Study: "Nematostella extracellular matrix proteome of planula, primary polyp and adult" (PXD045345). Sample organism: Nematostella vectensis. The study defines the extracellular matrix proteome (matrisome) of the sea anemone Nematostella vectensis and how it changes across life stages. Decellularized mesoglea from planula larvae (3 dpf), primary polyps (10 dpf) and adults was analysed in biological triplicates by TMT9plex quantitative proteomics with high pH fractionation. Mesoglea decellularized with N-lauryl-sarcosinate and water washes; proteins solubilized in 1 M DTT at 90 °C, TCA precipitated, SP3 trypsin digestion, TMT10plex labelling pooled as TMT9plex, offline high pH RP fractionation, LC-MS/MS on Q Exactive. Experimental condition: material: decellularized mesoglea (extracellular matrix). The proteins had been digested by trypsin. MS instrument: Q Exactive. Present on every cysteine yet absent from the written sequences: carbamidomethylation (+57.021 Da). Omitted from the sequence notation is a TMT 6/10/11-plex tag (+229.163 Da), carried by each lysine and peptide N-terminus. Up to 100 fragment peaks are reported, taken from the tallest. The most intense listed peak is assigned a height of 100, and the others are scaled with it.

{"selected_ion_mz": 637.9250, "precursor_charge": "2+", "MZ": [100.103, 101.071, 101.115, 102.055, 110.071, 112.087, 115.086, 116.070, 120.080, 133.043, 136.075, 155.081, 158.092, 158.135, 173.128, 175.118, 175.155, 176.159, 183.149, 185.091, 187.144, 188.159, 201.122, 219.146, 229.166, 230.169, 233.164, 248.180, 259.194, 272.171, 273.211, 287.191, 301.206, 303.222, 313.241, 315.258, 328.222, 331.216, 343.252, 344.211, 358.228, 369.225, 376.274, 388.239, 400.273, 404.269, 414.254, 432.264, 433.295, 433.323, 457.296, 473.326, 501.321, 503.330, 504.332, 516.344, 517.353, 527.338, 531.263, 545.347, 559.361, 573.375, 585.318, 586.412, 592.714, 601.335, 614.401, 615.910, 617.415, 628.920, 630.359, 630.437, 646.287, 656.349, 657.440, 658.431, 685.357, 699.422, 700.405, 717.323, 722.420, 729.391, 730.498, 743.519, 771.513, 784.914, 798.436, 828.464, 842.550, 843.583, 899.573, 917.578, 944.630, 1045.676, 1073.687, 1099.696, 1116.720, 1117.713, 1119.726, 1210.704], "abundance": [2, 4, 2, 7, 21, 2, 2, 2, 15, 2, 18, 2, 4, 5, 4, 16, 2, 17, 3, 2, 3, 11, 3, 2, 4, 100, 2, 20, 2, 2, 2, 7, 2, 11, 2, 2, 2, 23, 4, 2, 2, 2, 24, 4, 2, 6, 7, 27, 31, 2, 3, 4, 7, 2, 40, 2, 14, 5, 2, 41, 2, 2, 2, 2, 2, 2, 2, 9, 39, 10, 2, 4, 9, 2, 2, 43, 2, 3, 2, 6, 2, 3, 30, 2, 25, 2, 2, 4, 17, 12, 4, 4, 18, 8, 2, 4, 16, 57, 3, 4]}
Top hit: TTIILAGK
Match confidence: firm
Mods: only the fixed ones; Chemical formula: C53[13C]8H109N11[15N]2O15; Calculated mass: 1273.8375 Da; Cleavages seen: 7 of 7; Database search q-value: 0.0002; Taxon: Nematostella vectensis; Neutral mass: 1273.835 Da
Ion assignments: 376.274: y1; 433.295: y2; 504.332: y3; 617.415: y4; 730.498: y5; 843.583: y6; 944.630: y7; 331.216: b1; 432.264: b2; 545.347: b3; 658.431: b4; 771.513: b5; 842.550: b6; 899.573: b7; 414.254: b2-H2O; 527.338: b3-H2O; 303.222: a1; 404.269: a2; 517.353: a3; 630.437: a4; 743.519: a5; 628.920: precursor-H2O(2+); 328.222: internal TII; 230.169: whole tag